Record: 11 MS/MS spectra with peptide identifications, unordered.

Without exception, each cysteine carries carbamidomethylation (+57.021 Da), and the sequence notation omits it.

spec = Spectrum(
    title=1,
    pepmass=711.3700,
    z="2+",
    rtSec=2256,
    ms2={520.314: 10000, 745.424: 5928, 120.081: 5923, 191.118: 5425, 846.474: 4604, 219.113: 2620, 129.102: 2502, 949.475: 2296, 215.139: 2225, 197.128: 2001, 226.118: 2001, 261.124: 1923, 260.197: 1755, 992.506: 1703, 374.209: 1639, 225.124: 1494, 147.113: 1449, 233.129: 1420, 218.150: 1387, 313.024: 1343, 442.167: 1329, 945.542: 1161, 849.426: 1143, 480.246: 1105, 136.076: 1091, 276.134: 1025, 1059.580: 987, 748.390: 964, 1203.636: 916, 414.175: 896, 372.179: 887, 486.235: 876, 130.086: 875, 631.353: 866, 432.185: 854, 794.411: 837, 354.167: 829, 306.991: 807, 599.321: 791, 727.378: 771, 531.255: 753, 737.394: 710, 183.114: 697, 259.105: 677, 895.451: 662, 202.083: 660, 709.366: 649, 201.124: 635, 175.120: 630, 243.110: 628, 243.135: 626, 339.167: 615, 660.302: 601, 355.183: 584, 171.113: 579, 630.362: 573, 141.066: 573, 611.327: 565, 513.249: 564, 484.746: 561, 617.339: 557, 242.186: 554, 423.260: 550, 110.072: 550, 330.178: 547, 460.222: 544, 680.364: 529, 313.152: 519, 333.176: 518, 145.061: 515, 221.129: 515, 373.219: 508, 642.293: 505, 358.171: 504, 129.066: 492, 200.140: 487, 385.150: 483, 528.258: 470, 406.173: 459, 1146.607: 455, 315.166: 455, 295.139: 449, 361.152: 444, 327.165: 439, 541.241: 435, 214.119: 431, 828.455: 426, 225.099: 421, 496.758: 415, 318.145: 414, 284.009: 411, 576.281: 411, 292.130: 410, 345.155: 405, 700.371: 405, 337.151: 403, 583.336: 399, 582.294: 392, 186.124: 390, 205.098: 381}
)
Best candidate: AFGSNVTPQPYLK (good)
Ion assignments: Imm-F at 120.081, y1-H2O at 129.102, y1-NH3 at 130.086, Imm-Y at 136.076, internal GS at 145.061, y1 at 147.113, internal VT-H2O at 183.114, internal NV-CO at 186.124, a2 at 191.118, internal VT at 201.124, internal SN at 202.083, internal FG at 205.098, internal NV at 214.119, b2 at 219.113, internal PQ at 226.118, internal PY-CO at 233.129, y2-H2O at 242.186, internal GSN at 259.105, y2 at 260.197, internal PY at 261.124, b3 at 276.134, internal FGS at 292.130, internal NVT at 315.166, internal TPQ at 327.165, b4-H2O at 345.155, internal GSNV at 358.171, y6 2+ at 373.219, internal PYL at 374.209, internal FGSN at 406.173, y3 at 423.260, internal PQPY at 486.235, y4 at 520.314, b6 at 576.281, internal PQPYL at 599.321, y5-NH3 at 631.353, b7-NH3 at 660.302, y6 at 745.424, y7-H2O at 828.455, y7 at 846.474, y8 at 945.542, y9 at 1059.580, y10 at 1146.607, y11 at 1203.636

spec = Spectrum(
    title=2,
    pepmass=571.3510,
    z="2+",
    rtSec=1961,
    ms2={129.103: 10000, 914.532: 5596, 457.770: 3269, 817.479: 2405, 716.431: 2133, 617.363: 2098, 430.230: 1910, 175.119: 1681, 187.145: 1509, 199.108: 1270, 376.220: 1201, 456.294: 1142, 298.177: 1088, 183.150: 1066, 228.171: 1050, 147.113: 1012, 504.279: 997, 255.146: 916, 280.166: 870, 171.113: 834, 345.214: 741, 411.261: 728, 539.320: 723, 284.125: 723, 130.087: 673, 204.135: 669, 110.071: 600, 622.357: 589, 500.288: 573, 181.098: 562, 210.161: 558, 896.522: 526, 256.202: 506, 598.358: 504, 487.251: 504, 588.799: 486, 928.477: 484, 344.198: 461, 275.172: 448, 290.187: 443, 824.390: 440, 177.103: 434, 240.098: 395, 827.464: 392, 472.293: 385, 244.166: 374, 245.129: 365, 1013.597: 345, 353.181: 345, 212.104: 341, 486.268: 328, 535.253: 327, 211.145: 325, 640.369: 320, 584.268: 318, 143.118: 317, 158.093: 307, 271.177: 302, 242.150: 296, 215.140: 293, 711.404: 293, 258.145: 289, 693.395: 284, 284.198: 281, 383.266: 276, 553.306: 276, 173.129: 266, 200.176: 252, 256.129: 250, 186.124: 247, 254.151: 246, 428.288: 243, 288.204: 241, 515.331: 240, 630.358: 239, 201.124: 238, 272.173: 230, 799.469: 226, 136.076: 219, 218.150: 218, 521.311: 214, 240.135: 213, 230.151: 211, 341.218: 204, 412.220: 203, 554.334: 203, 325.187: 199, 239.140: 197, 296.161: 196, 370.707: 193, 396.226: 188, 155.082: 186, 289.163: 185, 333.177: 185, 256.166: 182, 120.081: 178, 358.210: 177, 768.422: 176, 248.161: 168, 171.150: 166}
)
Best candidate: KVPTVLQTAGK (firm)
Ion assignments: y1-H2O at 129.103, y1-NH3 at 130.087, y1 at 147.113, y2-H2O at 186.124, a2 at 200.176, y2 at 204.135, b2-H2O at 210.161, b2-NH3 at 211.145, b2 at 228.171, y3-NH3 at 258.145, y3 at 275.172, internal VPT-H2O at 280.166, internal VPT at 298.177, internal VLQ at 341.218, y4-H2O at 358.210, y4 at 376.220, internal PTVL at 411.261, y9 2+ at 457.770, y5-H2O at 486.268, y5-NH3 at 487.251, y5 at 504.279, internal PTVLQ at 539.320, y6 at 617.363, internal PTVLQT at 640.369, y7 at 716.431, y8-H2O at 799.469, y8 at 817.479, y9-H2O at 896.522, y9 at 914.532, y10 at 1013.597

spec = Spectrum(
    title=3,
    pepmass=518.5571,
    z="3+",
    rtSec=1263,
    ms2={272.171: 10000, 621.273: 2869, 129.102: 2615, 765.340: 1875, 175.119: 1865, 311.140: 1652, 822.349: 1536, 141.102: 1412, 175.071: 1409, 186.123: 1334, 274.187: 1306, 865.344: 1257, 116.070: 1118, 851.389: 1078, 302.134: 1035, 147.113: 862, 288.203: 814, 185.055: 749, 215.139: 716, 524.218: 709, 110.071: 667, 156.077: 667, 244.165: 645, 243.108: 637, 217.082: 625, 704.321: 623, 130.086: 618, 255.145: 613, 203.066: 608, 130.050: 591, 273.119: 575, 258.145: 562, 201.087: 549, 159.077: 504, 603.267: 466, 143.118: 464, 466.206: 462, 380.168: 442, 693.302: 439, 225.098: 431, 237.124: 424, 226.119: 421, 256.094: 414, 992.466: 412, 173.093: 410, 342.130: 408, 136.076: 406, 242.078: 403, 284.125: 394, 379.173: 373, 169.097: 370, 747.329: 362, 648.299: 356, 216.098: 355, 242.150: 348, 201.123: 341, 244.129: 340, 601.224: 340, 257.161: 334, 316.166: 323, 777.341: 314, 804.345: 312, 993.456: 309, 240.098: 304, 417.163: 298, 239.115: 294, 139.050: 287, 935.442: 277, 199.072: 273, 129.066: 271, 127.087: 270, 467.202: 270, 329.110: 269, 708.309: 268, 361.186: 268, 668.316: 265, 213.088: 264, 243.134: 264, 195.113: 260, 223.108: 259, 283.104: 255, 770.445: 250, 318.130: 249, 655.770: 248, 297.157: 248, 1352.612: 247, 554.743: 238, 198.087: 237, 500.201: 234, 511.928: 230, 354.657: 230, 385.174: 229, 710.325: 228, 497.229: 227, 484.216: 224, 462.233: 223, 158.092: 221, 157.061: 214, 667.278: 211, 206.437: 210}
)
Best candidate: N(+0.98)SGSSQGLGGSPGSHSH (firm)
Ion assignments: Imm-H at 110.071, y1 at 156.077, a2 at 175.071, b2-H2O at 185.055, b2 at 203.066, y2-H2O at 225.098, b3-H2O at 242.078, y2 at 243.108, internal SQG at 273.119, y6-H2O 2+ at 302.134, y6 2+ at 311.140, b4-H2O at 329.110, y7 2+ at 354.657, internal PGSH at 379.173, y3 at 380.168, internal PGSHS at 466.206, y4 at 467.202, y5 at 524.218, b7-H2O at 601.224, y6-H2O at 603.267, y6 at 621.273, y7 at 708.309, y8-H2O at 747.329, y8 at 765.340, y9-H2O at 804.345, y9 at 822.349, y10 at 935.442, y11 at 992.466

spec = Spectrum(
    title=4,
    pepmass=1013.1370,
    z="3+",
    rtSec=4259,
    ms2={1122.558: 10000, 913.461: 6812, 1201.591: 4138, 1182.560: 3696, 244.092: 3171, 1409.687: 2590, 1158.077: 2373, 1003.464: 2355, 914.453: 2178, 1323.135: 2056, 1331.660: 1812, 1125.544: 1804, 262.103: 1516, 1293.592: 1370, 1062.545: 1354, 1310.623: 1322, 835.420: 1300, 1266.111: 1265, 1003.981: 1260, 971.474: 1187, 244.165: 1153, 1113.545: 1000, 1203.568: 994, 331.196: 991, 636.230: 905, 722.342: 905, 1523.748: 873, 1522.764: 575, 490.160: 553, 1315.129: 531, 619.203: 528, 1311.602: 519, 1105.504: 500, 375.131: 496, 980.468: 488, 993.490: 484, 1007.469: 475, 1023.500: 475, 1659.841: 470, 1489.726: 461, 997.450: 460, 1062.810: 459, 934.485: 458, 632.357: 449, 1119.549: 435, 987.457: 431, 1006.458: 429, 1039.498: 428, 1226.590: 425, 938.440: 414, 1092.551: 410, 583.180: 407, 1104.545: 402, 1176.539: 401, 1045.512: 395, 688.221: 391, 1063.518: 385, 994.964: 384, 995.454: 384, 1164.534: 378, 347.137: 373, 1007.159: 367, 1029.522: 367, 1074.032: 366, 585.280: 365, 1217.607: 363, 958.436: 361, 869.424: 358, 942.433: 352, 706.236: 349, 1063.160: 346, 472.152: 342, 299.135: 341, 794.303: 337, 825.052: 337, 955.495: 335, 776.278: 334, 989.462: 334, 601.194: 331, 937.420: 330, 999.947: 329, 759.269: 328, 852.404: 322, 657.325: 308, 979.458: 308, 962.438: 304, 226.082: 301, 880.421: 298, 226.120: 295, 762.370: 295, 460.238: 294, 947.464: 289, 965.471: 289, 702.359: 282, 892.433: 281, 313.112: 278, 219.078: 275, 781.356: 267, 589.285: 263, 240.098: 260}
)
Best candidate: SSSMNESAPTGITDHIVQGPDPNLEESPK (firm)
Ion assignments: internal SM at 219.078, b3-H2O at 244.092, y2 at 244.165, b3 at 262.103, y3 at 331.196, b4-H2O at 375.131, y4 at 460.238, b5-NH3 at 490.160, y5 at 589.285, b6-NH3 at 619.203, b6 at 636.230, y6 at 702.359, b7-NH3 at 706.236, b8-H2O at 776.278, b8 at 794.303, y8 at 913.461, p-NH3 3+ at 1007.469, y19 2+ at 1023.500, y20 2+ at 1074.032, y21-H2O 2+ at 1113.545, y21 2+ at 1122.558, y10 at 1125.544, y22 2+ at 1158.077, y11-H2O at 1164.534, y11 at 1182.560, y23 2+ at 1201.591, y24 2+ at 1266.111, y12-NH3 at 1293.592, y12 at 1310.623, y25 2+ at 1323.135, y13 at 1409.687, y14 at 1522.764, y15 at 1659.841

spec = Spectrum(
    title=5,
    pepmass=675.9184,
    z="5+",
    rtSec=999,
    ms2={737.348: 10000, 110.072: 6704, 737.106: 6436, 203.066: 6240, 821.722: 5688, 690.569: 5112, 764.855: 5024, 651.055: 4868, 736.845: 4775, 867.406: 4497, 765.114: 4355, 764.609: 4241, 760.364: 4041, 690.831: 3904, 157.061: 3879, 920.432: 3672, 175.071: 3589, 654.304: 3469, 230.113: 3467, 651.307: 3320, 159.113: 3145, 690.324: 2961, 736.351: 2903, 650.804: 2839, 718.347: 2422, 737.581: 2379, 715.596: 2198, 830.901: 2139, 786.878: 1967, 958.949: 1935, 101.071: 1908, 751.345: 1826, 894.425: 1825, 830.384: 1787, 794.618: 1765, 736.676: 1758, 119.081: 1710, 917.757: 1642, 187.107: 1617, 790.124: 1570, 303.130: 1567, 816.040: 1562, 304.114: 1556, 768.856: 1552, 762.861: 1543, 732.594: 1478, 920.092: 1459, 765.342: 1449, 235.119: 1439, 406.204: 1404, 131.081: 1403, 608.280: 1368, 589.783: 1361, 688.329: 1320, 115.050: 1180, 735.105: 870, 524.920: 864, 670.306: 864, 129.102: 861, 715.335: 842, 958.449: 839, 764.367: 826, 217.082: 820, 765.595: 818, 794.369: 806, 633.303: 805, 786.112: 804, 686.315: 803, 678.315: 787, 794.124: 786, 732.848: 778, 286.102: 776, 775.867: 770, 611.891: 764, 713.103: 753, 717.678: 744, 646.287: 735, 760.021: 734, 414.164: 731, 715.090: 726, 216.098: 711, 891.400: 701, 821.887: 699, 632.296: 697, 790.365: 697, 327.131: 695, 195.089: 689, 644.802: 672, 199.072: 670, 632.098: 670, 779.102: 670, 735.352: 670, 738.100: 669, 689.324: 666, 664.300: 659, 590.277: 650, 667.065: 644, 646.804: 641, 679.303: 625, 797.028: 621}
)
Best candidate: SDTQSVSAHGQAGPHQQSHKESARGQSGESSGR (firm)
Ion assignments: Imm-Q at 101.071, Imm-H at 110.072, a2 at 175.071, b2 at 203.066, b3-H2O at 286.102, b3 at 304.114, y4 at 406.204, b4-H2O at 414.164, y15 3+ at 524.920, y12 2+ at 589.783, y13 2+ at 654.304, y7 at 679.303, b20 3+ at 690.324, y14 2+ at 718.347, y21 3+ at 736.351, y22 3+ at 760.021, y15 2+ at 786.878, y24 3+ at 821.722, y16-NH3 2+ at 821.887, y16 2+ at 830.384, y25 3+ at 867.406, y17 2+ at 894.425, y27 3+ at 920.092, y27 3+ 13C at 920.432, y18 2+ at 958.449

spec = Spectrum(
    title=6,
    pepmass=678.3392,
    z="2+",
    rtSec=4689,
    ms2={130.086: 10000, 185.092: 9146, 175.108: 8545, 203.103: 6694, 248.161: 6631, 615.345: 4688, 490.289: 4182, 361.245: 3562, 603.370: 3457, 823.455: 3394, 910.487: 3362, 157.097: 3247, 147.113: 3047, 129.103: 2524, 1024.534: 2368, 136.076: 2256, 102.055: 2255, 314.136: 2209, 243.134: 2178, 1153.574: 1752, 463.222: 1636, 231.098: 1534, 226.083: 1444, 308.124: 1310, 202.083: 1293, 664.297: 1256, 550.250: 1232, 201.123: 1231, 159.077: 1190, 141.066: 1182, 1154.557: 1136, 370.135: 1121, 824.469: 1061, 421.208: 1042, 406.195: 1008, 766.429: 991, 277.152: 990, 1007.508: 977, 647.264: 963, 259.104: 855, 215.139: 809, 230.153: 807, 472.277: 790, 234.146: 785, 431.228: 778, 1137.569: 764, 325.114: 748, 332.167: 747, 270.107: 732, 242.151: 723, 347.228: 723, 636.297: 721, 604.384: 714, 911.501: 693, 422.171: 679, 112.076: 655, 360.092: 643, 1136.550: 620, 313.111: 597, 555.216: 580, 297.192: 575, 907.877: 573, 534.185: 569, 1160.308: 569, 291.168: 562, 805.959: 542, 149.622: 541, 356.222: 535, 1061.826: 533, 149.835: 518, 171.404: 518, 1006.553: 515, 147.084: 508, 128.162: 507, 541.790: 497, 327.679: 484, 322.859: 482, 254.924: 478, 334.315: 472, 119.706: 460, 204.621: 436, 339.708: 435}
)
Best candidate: TTENSGYLEITK (firm)
Ion assignments: Imm-E at 102.055, y1-H2O at 129.103, y1-NH3 at 130.086, Imm-Y at 136.076, y1 at 147.113, a2 at 175.108, b2-H2O at 185.092, internal NS at 202.083, b2 at 203.103, internal IT at 215.139, y2-H2O at 230.153, internal TE at 231.098, internal LE at 243.134, y2 at 248.161, internal NSG at 259.104, internal YL at 277.152, internal SGY at 308.124, b3-H2O at 314.136, y3 at 361.245, internal YLE at 406.195, internal SGYL at 421.208, internal GYLE at 463.222, y4-H2O at 472.277, y4 at 490.289, y5 at 603.370, y6 at 766.429, y7 at 823.455, y8 at 910.487, y9-NH3 at 1007.508, y9 at 1024.534, y10-NH3 at 1136.550, y10 at 1153.574

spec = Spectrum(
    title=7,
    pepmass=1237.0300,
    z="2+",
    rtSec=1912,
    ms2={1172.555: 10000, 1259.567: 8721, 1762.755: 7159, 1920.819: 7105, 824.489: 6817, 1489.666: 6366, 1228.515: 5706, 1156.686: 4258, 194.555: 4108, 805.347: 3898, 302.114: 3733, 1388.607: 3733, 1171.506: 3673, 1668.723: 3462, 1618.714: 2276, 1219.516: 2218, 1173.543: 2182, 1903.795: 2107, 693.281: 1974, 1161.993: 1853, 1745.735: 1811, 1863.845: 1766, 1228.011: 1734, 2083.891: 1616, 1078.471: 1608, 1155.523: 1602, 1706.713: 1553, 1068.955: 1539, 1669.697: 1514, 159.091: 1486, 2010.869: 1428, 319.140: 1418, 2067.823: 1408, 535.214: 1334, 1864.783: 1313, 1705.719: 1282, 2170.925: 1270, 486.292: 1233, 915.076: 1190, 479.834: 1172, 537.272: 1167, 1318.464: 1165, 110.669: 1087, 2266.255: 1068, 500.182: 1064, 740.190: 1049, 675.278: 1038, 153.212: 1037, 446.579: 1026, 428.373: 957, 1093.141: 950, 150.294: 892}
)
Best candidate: GGSTSYGTGSETESPRNPSSAGSWN (firm)
Ion assignments: Imm-W at 159.091, y2-NH3 at 302.114, y2 at 319.140, b6-H2O at 535.214, b8-H2O at 693.281, y8 at 805.347, b23-H2O 2+ at 1068.955, y11-NH3 at 1155.523, b24-H2O 2+ at 1161.993, y23-NH3 2+ at 1171.506, y11 at 1172.555, p-H2O 2+ at 1228.011, p-NH3 2+ at 1228.515, y12 at 1259.567, y13 at 1388.607, y14 at 1489.666, y15 at 1618.714, b17 at 1668.723, y16 at 1705.719, y16 13C at 1706.713, y17-NH3 at 1745.735, y17 at 1762.755, y18 at 1863.845, y19-NH3 at 1903.795, y19 at 1920.819, b21 at 2010.869, y20 at 2083.891, y21 at 2170.925

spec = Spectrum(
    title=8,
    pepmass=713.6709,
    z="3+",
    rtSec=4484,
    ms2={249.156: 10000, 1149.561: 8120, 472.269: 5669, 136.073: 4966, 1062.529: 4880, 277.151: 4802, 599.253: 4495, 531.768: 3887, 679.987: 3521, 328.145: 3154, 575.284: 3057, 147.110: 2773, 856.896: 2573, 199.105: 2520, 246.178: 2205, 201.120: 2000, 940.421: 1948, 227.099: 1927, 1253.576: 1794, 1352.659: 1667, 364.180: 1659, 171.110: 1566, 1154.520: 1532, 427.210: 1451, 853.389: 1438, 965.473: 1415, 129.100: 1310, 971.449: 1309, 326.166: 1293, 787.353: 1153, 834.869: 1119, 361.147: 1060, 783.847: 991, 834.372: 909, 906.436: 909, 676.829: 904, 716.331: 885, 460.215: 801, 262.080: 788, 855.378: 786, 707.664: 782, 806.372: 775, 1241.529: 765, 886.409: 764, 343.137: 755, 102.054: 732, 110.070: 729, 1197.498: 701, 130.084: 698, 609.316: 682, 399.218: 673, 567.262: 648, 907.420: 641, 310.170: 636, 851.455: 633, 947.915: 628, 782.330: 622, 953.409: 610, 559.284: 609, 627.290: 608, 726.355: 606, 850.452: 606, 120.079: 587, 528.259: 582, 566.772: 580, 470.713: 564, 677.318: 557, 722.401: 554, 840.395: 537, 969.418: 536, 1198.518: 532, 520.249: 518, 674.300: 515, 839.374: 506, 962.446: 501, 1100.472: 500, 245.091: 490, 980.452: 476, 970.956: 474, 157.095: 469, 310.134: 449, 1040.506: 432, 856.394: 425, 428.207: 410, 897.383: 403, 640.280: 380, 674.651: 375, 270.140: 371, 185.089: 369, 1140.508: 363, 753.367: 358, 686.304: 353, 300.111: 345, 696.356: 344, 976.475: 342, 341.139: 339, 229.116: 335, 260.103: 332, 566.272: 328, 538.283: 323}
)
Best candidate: TPEVTCVVVDVSHEDPEVQ (good)
Ion assignments: Imm-H at 110.070, a2 at 171.110, b2 at 199.105, y2-NH3 at 229.116, b3-H2O at 310.134, b3 at 328.145, b4 at 427.210, y8 2+ at 470.713, b5 at 528.259, y11 2+ at 627.290, y12 2+ at 676.829, y18 3+ at 679.987, p-H2O 3+ at 707.664, y13 2+ at 726.355, b7 at 787.353, y14 2+ at 806.372, b15 2+ at 834.372, b15 2+ 13C at 834.869, y15 2+ at 856.896, y16 2+ at 906.436, y17-NH3 2+ at 962.446, y17 2+ at 970.956, y11 at 1253.576, y12 at 1352.659

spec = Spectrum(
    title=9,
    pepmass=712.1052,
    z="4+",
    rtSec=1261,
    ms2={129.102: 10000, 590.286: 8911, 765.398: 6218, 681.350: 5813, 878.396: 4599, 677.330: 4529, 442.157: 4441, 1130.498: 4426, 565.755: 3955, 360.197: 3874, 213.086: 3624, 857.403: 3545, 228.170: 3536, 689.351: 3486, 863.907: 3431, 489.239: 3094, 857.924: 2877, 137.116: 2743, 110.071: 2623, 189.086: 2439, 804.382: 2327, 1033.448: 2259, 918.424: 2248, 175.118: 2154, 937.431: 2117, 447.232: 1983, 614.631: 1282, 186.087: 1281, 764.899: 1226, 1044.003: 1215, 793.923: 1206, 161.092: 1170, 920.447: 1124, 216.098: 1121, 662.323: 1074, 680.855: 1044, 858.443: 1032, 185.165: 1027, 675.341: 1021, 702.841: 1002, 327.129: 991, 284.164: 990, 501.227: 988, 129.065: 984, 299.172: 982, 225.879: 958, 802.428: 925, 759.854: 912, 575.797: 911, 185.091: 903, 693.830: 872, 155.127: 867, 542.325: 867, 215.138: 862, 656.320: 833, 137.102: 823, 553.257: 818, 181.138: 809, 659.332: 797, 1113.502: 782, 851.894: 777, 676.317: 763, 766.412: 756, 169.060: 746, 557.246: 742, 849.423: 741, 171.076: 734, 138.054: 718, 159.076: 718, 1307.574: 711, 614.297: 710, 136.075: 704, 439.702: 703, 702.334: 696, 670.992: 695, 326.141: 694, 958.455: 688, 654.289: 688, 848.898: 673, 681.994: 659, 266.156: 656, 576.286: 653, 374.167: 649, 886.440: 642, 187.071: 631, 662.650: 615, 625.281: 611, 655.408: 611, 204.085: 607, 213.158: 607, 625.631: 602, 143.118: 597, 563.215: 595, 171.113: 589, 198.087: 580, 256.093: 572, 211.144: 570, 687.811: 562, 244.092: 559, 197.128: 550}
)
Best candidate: KKEGVILTNESAASTGQPDNDVTEGQR as its M+1 isotope (good) / KKEGVILTNESAASTGQ(+0.98)PDNDVTEGQR (speculative)
Ion assignments under the best match: b2 2+ at 129.102, y1 at 175.118, internal PDN at 327.129, y3 at 360.197, internal STGQ at 374.167, internal PDND at 442.157, y4 at 489.239, b5 at 542.325, y10-NH3 2+ at 557.246, y10 2+ at 565.755, y5 at 590.286, b6 at 655.408, y6 at 689.351, b16 2+ at 793.923, y7 at 804.382, y8 at 918.424, y9 at 1033.448, y10 at 1130.498

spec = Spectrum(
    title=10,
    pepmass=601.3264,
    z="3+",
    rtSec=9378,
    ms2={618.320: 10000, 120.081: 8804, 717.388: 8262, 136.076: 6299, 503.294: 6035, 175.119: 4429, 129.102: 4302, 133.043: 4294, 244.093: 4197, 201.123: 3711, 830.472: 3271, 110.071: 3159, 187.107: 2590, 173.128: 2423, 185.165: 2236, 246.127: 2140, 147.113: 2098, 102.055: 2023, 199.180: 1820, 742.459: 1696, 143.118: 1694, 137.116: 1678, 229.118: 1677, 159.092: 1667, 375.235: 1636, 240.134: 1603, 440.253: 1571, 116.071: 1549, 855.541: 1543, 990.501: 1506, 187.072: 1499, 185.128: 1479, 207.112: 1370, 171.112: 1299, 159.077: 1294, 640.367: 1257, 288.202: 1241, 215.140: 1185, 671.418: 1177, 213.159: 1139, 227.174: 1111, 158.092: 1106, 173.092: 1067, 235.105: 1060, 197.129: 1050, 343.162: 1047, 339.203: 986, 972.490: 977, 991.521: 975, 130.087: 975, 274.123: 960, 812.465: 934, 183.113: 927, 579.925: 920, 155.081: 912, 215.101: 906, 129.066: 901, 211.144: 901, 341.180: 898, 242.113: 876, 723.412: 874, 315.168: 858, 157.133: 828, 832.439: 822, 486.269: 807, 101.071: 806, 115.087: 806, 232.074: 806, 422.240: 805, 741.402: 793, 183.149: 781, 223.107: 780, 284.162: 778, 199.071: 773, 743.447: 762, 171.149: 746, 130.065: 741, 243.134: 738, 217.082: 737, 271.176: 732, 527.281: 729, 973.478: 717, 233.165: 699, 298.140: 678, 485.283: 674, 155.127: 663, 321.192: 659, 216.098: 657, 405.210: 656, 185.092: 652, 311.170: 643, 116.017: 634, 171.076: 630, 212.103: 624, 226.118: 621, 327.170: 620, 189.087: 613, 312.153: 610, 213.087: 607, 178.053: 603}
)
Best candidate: (-17.03)-QKVTSLTACLVDQSLR (firm)
Ion assignments: Imm-Q at 101.071, Imm-C(cam) at 133.043, y1-NH3 at 158.092, y1 at 175.119, b2-NH3 at 223.107, b2 at 240.134, y2-NH3 at 271.176, y2 at 288.202, b3-H2O at 321.192, b3 at 339.203, internal VDQ at 343.162, y3 at 375.235, b4-H2O at 422.240, b4 at 440.253, y4-H2O at 485.283, y4-NH3 at 486.269, y4 at 503.294, b5 at 527.281, y5 at 618.320, b6 at 640.367, y6 at 717.388, y7 at 830.472, b9 at 972.490, y8-NH3 at 973.478, y8 at 990.501

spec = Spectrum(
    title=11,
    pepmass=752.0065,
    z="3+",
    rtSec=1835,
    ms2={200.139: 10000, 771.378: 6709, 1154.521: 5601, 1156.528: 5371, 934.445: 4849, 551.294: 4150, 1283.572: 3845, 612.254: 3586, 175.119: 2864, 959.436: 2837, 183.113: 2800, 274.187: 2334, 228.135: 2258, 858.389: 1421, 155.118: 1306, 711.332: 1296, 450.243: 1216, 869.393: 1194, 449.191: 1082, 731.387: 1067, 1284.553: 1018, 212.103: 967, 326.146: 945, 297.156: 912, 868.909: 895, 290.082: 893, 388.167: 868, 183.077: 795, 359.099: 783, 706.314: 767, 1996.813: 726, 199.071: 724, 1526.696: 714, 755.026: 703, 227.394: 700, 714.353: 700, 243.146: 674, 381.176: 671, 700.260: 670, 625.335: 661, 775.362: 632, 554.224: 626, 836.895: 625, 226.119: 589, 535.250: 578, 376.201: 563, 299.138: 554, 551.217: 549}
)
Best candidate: NLCEPNNKEGYYGYTGAFR as its M+1 isotope (good)
Ion assignments: y1 at 175.119, a2 at 200.139, internal PN at 212.103, b2 at 228.135, internal NK at 243.146, internal CE at 290.082, internal PNN at 326.146, y3-NH3 at 376.201, b3 at 388.167, y4 at 450.243, y5 at 551.294, y6 at 714.353, y7 at 771.378, y15 2+ at 868.909, y8 at 934.445, y10 at 1154.521, b10 at 1156.528, y11 at 1283.572

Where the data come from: Derived from Homo sapiens. Peptide fragmentation: HCD.